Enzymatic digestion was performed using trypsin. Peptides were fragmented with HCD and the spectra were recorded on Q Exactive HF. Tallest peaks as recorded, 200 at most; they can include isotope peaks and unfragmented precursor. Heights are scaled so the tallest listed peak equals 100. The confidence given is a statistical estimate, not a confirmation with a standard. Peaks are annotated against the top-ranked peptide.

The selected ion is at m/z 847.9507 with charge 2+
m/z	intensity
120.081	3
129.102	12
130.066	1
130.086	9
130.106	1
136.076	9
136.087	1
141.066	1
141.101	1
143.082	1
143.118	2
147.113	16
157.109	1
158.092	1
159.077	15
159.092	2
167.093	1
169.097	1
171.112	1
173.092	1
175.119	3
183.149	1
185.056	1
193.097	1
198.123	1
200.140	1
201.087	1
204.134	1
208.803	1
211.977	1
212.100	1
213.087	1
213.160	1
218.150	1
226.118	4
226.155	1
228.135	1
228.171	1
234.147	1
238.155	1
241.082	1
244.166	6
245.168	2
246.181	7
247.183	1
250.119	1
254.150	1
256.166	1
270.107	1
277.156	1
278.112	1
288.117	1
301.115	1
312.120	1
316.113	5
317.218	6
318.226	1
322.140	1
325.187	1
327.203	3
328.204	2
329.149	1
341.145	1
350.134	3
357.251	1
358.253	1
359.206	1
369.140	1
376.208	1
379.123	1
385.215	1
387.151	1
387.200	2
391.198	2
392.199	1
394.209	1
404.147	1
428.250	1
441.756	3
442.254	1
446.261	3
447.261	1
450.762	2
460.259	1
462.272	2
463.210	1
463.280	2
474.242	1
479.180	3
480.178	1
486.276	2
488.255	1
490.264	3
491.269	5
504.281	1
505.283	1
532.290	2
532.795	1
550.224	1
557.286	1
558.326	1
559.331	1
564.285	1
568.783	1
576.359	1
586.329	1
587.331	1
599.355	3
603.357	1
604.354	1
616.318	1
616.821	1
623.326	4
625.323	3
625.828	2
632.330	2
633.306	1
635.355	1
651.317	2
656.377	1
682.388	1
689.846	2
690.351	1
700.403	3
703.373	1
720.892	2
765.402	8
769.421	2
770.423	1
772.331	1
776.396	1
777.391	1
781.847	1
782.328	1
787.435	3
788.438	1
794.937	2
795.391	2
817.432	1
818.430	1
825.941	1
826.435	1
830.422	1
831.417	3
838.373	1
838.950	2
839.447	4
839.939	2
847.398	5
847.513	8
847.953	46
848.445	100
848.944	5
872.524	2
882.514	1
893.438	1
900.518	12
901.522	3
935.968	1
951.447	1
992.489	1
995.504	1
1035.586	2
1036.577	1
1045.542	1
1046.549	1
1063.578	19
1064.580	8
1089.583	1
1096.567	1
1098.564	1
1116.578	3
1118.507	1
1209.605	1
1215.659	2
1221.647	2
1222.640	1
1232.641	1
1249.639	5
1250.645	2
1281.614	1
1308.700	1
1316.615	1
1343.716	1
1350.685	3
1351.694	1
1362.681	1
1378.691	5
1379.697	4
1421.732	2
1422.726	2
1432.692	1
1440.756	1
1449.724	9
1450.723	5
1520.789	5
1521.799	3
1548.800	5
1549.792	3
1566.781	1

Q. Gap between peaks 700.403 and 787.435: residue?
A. The peaks are 87.032 apart, matching serine (S) with residue mass 87.032.

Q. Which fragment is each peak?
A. 147.113 y1+, 246.181 y2+, 317.218 y3+, 446.261 y4+, 632.330 y5+, 795.391 y6+, 995.504 y8+, 1096.567 y9+, 1308.700 y11+, 387.200 b3+, 486.276 b4+, 599.355 b5+, 700.403 b6+, 787.435 b7+, 900.518 b8+, 450.762 b8++, 1063.578 b9+, 532.290 b9++, 1249.639 b10+, 625.323 b10++, 1378.691 b11+, 689.846 b11++, 1449.724 b12+, 1548.800 b13+, 129.102 y1-H2O+, 130.086 y1-NH3+, 228.171 y2-H2O+, 428.250 y4-H2O+, 777.391 y6-H2O+, 1520.789 y13-H2O+, 682.388 b6-H2O+, 769.421 b7-H2O+, 385.215 b7-H2O++, 882.514 b8-H2O+, 441.756 b8-H2O++, 1046.549 b9-NH3+, 616.318 b10-H2O++, 616.821 b10-NH3++, 1432.692 b12-NH3+, 359.206 a3+, 872.524 a8+, 1035.586 a9+, 1221.647 a10+, 1350.685 a11+, 1421.732 a12+, 838.950 p-H2O++, 839.447 p-NH3++, 847.953 p++, 143.118 internal AV-CO, 171.112 internal AV, 173.092 internal EA-CO, 201.087 internal EA, 213.160 internal VL, 277.156 internal LY, 316.113 internal E[+57.0215]E, 322.140 internal YE[+57.0215]-CO, 350.134 internal YE[+57.0215], 369.140 internal E[+57.0215]EA-H2O, 387.151 internal E[+57.0215]EA, 479.180 internal YE[+57.0215]E, 136.076 Y immonium, 130.106 y1-H2O+ iso1, 247.183 y2+ iso1, 442.254 b8-H2O++ iso1, 447.261 y4+ iso1, 532.795 b9++ iso1, 625.828 b10++ iso1, 690.351 b11++ iso1, 770.423 b7-H2O+ iso1, 788.438 b7+ iso1, 901.522 b8+ iso1, 1064.580 b9+ iso1, 1222.640 a10+ iso1, 1250.645 b10+ iso1, 1351.694 a11+ iso1, 1379.697 b11+ iso1, 1422.726 a12+ iso1, 1450.723 b12+ iso1, 1521.799 y13-H2O+ iso1, 1549.792 b13+ iso1

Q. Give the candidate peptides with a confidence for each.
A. RTEVLTSLYE[+57.0215]EAVK (probable)

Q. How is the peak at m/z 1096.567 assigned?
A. Identity of m/z 1096.567: y9+ - the last 9 residues (TSLYEEAVK), charge 1+.

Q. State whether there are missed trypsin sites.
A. Yes, 1: after R1.

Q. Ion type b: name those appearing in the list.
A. b3, b4, b5, b6, b7, b8, b9, b10, b11, b12 and b13.